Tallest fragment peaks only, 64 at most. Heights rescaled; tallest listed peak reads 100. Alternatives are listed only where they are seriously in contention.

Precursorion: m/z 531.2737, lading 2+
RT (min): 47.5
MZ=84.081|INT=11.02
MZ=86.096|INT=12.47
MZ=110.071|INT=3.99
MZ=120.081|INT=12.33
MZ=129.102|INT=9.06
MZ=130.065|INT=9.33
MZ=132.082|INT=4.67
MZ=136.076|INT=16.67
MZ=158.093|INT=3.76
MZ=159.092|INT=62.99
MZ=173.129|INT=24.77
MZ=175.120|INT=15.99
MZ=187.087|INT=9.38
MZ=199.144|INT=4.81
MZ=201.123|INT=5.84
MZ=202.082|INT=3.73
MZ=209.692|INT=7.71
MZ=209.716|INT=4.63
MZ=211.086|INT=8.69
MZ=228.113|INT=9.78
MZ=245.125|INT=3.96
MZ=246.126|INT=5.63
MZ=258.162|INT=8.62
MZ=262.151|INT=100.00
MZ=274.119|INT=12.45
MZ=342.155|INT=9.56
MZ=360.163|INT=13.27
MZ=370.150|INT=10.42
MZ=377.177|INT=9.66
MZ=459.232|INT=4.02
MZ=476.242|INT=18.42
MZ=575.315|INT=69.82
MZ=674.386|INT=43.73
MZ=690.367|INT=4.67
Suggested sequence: GGSWVVVDSR [0.99]
Modified residues: none; Theoretical neutral mass: 1060.5302 Da; Matched intensity: 66%; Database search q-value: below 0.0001; Source protein: Acetyl-coA carboxylase (BN1205_071180, V4YZX5); Location: 3118-3127; Organism: Toxoplasma gondii; Neutral mass: 1060.533 Da
Labelled peaks:
175.120,y1 +R
262.151,y2 +S
377.177,y3 +D
476.242,y4 +V
575.315,y5 +V
674.386,y6 +V
202.082,b3 +GGS
158.093,y1-NH3
245.125,y2-NH3
370.150,b4-H2O
199.144,int(VV)
246.126,int(SW-CO)
274.119,int(SW)
159.092,W immonium

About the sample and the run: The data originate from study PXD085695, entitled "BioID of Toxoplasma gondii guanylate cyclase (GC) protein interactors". The material is from Toxoplasma gondii RH. The peptides result from digestion with trypsin. MS instrument: Q Exactive.